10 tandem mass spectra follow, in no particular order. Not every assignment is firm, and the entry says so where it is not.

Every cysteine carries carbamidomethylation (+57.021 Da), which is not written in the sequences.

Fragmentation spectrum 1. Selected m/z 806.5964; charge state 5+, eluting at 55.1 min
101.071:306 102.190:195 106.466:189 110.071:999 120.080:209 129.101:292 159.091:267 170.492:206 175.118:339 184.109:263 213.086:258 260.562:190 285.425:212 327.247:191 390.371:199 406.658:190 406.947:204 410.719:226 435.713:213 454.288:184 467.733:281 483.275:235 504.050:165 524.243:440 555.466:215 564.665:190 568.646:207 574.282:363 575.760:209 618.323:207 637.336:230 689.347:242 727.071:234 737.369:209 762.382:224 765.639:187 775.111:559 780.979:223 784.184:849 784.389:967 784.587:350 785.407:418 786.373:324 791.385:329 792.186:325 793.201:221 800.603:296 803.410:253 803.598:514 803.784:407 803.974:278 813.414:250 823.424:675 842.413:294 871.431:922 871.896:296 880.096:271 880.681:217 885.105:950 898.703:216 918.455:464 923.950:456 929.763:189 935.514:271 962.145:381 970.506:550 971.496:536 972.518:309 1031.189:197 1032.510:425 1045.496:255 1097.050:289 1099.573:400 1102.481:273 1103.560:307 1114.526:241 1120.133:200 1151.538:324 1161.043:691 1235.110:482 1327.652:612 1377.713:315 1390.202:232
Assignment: NPQTHLKDPDMVWDFWSLRPESLHQVSFLFSDR picked at isotope +1 [0.60] / N[+0.9840]PQTHLKDPDMVWDFWSLRPESLHQVSFLFSDR [0.25]
What each peak is, assuming the first: y1 (175.118), y4 (524.243), y5 (637.336), y6 (784.389), y7 (871.431), y8 (970.506), y10(2+) (618.323), b8(2+) (467.733), a2 (184.109), immonium Q (101.071), immonium H (110.071), immonium F (120.080), immonium W (159.091)

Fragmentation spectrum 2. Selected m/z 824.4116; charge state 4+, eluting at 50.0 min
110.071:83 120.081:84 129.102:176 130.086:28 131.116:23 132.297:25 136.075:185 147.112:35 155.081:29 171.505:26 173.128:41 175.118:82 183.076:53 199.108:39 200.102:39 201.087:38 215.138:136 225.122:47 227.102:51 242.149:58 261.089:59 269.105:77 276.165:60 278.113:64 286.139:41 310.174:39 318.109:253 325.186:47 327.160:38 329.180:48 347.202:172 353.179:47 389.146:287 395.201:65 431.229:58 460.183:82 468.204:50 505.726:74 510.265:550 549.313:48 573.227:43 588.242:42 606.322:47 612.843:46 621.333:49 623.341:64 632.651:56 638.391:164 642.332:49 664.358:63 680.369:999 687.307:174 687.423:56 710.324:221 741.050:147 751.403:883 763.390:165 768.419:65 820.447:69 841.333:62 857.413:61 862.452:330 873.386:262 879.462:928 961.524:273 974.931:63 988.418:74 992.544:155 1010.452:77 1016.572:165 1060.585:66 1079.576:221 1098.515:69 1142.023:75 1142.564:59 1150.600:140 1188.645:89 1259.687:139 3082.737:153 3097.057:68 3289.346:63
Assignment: [+42.0106]-RQLDCVSGDRVRLESELCSLQAALEGYK [0.90]
Mods: acetylation on the N-terminus
Stretches of unproven order: R1-C18, A23-G26
What each peak is: y1 (147.112), y2 (310.174), y6 (680.369), y7 (751.403), y8 (879.462), y9 (992.544), y10 (1079.576), y1-18 (129.102), y1-17 (130.086), y8-18(2+) (431.229), int. SLQ (329.180), immonium Y (136.075)

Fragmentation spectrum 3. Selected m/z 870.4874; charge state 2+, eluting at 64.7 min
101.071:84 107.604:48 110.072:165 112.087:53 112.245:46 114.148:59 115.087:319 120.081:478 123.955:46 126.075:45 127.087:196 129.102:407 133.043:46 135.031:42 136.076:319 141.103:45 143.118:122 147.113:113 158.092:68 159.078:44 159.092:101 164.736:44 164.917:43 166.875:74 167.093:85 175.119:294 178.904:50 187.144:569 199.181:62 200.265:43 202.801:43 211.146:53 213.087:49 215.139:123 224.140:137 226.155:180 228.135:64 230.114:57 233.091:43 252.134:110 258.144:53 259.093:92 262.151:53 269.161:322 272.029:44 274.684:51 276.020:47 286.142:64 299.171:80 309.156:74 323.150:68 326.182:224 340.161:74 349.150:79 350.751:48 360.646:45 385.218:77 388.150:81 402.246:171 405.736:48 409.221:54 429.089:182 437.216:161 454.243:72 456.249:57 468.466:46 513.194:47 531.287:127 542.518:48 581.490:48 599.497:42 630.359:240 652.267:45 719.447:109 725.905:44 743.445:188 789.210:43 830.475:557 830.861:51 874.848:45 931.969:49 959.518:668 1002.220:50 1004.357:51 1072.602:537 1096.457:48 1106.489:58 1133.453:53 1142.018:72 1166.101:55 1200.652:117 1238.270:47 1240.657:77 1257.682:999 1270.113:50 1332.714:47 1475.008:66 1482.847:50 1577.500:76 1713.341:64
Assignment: [+43.0058]-TLPKGQLESIVENIR [0.98]
Mods: carbamylation on the N-terminus
Stretches of unproven order: T1-L2, P3-K4, N13-I14
What each peak is: y1 (175.119), y3 (402.246), y4 (531.287), y5 (630.359), y6 (743.445), y7 (830.475), y8 (959.518), y9 (1072.602), y10 (1200.652), y11 (1257.682), y13 (1482.847), b2 (258.144), y1-17 (158.092), y3-17 (385.218), y11-17 (1240.657), int. GQL (299.171), int. IVEN (456.249), immonium Q (101.071), immonium R-17 (112.087)

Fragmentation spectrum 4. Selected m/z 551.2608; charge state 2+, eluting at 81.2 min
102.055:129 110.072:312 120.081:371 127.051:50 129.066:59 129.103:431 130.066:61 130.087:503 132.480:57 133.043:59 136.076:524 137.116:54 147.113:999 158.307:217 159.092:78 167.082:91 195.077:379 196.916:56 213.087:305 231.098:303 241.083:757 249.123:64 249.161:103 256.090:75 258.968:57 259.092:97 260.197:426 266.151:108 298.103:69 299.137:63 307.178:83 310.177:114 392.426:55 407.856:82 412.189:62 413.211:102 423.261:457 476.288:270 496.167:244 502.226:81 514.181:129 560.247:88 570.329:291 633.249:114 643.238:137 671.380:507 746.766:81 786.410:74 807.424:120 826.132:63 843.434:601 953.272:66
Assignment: Q[+0.9840]EGDTFYIK [0.99]
Mods: deamidation on Q1
Stretches of unproven order: Q1-E2
What each peak is: y1 (147.113), y2 (260.197), y3 (423.261), y4 (570.329), y5 (671.380), y6 (786.410), y7 (843.434), b2 (259.092), y1-18 (129.103), y1-17 (130.087), y7-18(2+) (413.211), b2-18 (241.083), b3-18 (298.103), b5-18 (514.181), a1 (102.055), a2 (231.098), int. TF (249.123), int. TFY (412.189), immonium F (120.081), immonium Y (136.076)

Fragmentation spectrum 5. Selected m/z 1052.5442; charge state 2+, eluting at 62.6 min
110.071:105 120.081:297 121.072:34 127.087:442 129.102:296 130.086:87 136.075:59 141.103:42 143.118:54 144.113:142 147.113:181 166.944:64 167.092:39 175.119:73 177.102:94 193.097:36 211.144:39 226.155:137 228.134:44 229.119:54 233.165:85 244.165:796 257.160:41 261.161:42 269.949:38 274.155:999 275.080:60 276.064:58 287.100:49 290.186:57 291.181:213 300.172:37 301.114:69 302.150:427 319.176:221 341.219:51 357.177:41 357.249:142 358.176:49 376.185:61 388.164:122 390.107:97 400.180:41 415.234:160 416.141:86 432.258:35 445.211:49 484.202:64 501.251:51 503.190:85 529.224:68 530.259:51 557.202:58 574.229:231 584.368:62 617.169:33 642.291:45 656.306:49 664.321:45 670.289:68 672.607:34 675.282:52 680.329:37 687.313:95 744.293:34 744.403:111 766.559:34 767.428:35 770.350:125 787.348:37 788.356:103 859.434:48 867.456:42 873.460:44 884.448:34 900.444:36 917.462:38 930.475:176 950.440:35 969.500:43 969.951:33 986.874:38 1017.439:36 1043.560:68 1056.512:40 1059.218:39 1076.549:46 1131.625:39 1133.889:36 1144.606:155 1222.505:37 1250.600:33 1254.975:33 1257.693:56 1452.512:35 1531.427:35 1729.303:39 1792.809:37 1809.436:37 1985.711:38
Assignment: [+43.0058]-KFLDGNELTLADCNLLPK [0.60] / K[+43.0058]FLDGNELTLADCNLLPK [0.35]
The fragments leave the site open.
What each peak is, assuming the first: y1 (147.113), y2 (244.165), y3 (357.249), y5 (584.368), y6 (744.403), y7 (859.434), y8 (930.475), y9 (1043.560), y10 (1144.606), y11 (1257.693), b2 (319.176), b3 (432.258), y1-18 (129.102), y1-17 (130.086), y2-18 (226.155), y16-18(2+) (884.448), b2-17 (302.150), b3-17 (415.234), b4-17 (530.259), a1 (144.113), a2 (291.181), int. DGN (287.100), int. GNE (301.114), int. NLL (341.219), int. NEL (357.177), int. FLD (376.185), int. CNL (388.164), int. DCN (390.107), int. LDGN (400.180), int. DGNE (416.141), int. CNLL (501.251), int. DCNL (503.190), immonium F (120.081)

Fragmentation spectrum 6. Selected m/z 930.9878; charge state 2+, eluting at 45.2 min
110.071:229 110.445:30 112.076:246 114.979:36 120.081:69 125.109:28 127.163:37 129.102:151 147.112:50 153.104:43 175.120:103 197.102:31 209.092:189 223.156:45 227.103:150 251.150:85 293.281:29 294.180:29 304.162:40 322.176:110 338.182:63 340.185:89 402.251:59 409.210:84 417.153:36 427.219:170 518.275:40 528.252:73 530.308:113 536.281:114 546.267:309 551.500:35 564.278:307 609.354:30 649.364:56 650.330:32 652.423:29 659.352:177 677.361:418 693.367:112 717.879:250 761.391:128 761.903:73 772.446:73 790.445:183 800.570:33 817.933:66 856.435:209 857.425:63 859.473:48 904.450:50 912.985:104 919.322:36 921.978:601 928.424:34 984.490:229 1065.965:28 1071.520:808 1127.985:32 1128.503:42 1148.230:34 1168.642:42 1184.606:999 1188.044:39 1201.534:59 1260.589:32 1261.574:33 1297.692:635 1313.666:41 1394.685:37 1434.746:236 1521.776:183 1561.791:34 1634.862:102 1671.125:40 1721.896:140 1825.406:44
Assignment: [+42.0106]-PSLSHLLSQYYGAGVAR [0.99]
Mods: acetylation on the N-terminus
Stretches of unproven order: G12-A13, G14-A16
What each peak is: y1 (175.120), y4 (402.251), y6 (530.308), y7 (693.367), y8 (856.435), y9 (984.490), y10 (1071.520), y11 (1184.606), y12 (1297.692), y13 (1434.746), y13(2+) (717.879), y14 (1521.776), y14(2+) (761.391), y15 (1634.862), y15(2+) (817.933), y16 (1721.896), b2 (227.103), b3 (340.185), b4 (427.219), b5 (564.278), b6 (677.361), b7 (790.445), b2-18 (209.092), b3-18 (322.176), b4-18 (409.210), b5-18 (546.267), b6-18 (659.352), b8-18 (859.473), b11-18 (1313.666), a1 (112.076), a5 (536.281), a6 (649.364), precursor-18(2+) (921.978), int. HL-28 (223.156), int. HL (251.150), int. LSH (338.182), immonium H (110.071)

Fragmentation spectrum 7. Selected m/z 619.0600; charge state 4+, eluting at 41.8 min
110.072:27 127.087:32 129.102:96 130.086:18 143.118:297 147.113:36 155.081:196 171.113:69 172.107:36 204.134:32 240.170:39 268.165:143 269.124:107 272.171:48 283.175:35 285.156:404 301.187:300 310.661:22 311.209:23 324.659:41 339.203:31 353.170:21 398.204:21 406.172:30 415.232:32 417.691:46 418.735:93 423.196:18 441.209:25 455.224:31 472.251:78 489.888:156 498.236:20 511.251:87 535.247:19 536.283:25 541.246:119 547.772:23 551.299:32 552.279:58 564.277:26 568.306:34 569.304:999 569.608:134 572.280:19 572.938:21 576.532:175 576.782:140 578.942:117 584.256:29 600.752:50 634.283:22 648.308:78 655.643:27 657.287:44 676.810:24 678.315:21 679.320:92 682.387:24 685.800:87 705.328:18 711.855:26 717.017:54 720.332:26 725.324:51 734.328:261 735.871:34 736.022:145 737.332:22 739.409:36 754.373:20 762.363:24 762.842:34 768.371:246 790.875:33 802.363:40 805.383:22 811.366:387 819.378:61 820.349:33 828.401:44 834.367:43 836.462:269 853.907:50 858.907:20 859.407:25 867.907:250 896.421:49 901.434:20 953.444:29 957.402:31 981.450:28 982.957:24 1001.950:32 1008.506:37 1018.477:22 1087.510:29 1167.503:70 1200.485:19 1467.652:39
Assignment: GLPGLAGDHGEFGEKGDPGIPGNPGK [0.99]
Mods: none
Stretches of unproven order: G1-L2, G7-H9, G10-K15, G16-D17
What each peak is: y1 (147.113), y2 (204.134), y3 (301.187), y4 (415.232), y5 (472.251), y6 (569.304), y6(2+) (285.156), y7 (682.387), y8 (739.409), y9 (836.462), y9(2+) (418.735), y11 (1008.506), y17(2+) (828.401), y20(2+) (982.957), y20(3+) (655.643), y21(2+) (1018.477), y21(3+) (679.320), y22(3+) (717.017), y23(3+) (736.022), y24(3+) (768.371), y24(4+) (576.532), b2 (171.113), b3 (268.165), b17(2+) (819.378), b18(2+) (867.907), b18(3+) (578.942), b19(2+) (896.421), y1-18 (129.102), y1-17 (130.086), y3-18 (283.175), y4-17 (398.204), y5-17 (455.224), y6-17 (552.279), b18-18(2+) (858.907), a2 (143.118), a3 (240.170), int. PG-28 (127.087), int. PG (155.081), int. PGN (269.124), int. PGLA (339.203), int. PGNPG (423.196), int. PGLAGD (511.251), int. PGIPGN (536.283), immonium H (110.072), y24(4+) M+1 (576.782), b18-18(2+) M+1 (859.407)

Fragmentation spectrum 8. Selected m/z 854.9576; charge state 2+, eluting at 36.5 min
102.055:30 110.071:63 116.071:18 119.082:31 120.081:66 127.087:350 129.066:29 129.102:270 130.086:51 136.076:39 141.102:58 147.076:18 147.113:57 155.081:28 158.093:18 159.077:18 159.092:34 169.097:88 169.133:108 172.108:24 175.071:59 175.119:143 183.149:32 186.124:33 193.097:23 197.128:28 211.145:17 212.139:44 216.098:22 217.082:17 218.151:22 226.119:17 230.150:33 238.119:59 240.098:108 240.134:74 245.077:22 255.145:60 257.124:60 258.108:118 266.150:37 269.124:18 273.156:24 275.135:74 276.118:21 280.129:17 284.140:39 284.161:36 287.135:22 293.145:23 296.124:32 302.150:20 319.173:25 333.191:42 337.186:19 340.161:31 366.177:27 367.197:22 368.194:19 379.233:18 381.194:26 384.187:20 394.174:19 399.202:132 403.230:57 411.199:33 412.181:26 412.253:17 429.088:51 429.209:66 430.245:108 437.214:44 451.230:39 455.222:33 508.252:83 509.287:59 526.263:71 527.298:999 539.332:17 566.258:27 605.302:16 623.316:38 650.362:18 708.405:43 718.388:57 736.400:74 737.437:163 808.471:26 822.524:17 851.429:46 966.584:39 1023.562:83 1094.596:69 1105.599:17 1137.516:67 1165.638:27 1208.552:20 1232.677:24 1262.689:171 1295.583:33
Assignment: SSTK[+43.0058]PAAGGTAPLPPWK [0.60] / [+43.0058]-SSTKPAAGGTAPLPPWK [0.35]
The fragments leave the site open.
What each peak is, assuming the first: y1 (147.113), y2 (333.191), y3 (430.245), y4 (527.298), y6 (737.437), y7 (808.471), y10 (1023.562), y11 (1094.596), y12 (1165.638), y13 (1262.689), b2 (175.071), b3 (276.118), y1-18 (129.102), y1-17 (130.086), y4-18 (509.287), b3-18 (258.108), b4-18 (429.209), b5-18 (526.263), a2 (147.076), int. GGT (216.098), int. PAA (240.134), int. AAGG (257.124), int. AGGT (287.135), int. APLP (379.233), int. PPW (381.194), int. PAAGGT (455.222), immonium W (159.092)

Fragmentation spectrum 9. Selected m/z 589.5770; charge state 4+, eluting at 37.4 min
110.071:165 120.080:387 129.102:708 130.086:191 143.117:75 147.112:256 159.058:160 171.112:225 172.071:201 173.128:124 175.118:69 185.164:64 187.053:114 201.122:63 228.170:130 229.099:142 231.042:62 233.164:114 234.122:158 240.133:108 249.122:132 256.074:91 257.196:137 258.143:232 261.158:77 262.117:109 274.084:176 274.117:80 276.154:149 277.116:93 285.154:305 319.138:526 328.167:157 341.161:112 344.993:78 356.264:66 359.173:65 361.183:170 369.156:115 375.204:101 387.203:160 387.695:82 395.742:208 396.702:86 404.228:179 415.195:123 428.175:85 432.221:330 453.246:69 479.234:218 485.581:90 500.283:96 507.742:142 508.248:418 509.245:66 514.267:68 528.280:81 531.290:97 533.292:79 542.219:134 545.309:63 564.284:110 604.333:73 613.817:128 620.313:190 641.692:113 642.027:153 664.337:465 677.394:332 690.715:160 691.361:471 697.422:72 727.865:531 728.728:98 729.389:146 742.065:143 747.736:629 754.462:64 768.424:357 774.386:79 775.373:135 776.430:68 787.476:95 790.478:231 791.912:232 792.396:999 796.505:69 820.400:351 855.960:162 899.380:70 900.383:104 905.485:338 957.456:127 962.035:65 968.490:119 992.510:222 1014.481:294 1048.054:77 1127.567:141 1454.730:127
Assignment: IGNFIVKKPMVLGHEASGTVEK picked at isotope +1 [0.90]
Mods: none
Stretches of unproven order: P9-M10, A16-S17, G18-V20
What each peak is: y1 (147.112), y2 (276.154), y5 (533.292), y7 (691.361), y8 (820.400), y9 (957.456), y9(2+) (479.234), y10 (1014.481), y10(2+) (507.742), y11 (1127.567), y11(2+) (564.284), y12(2+) (613.817), y14 (1454.730), y14(2+) (727.865), y14(3+) (485.581), y15(2+) (791.912), y15(3+) (528.280), y16(2+) (855.960), y17(2+) (905.485), y18(2+) (962.035), y18(3+) (641.692), y19(3+) (690.715), y20(3+) (728.728), y21(3+) (747.736), b2 (171.112), b3 (285.154), b4 (432.221), b5 (545.309), y1-18 (129.102), y1-17 (130.086), y2-18 (258.143), b4-17 (415.195), b7-18 (754.462), a2 (143.117), a4 (404.228), int. GN (172.071), int. TV-28 (173.128), int. TV (201.122), int. VK (228.170), int. PM (229.099), int. FI-28 (233.164), int. NF-28 (234.122), int. KK (257.196), int. FI (261.158), int. NF (262.117), int. GNF (319.138), int. PMV (328.167), int. VKK (356.264), int. NFI (375.204), immonium H (110.071), immonium F (120.080), y10(2+) M+1 (508.248), y18(3+) M+1 (642.027)

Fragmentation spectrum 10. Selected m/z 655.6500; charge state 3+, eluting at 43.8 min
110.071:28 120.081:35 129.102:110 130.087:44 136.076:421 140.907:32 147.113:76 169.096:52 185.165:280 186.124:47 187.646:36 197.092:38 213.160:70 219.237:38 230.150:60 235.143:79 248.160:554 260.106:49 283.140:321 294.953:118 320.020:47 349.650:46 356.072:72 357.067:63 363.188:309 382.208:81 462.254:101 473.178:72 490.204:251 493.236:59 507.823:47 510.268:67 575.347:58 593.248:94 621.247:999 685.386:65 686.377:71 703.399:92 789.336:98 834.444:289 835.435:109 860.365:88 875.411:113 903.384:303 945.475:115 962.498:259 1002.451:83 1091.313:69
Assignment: [+42.0106]-GGYGGGMPANVQMQLVDTK [0.90]
Mods: acetylation on the N-terminus
Stretches of unproven order: G1-V11
What each peak is: y1 (147.113), y2 (248.160), y3 (363.188), y4 (462.254), y5 (575.347), y6 (703.399), y7 (834.444), y8 (962.498), y1-18 (129.102), y1-17 (130.087), y2-18 (230.150), y6-18 (685.386), y6-17 (686.377), y8-17 (945.475), b6-18 (473.178), int. PAN (283.140), int. PANV (382.208), int. PANVQ (510.268), immonium Y (136.076)

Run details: Sample from Homo sapiens. Cleavage enzyme: trypsin. Method used for fragmentation: HCD.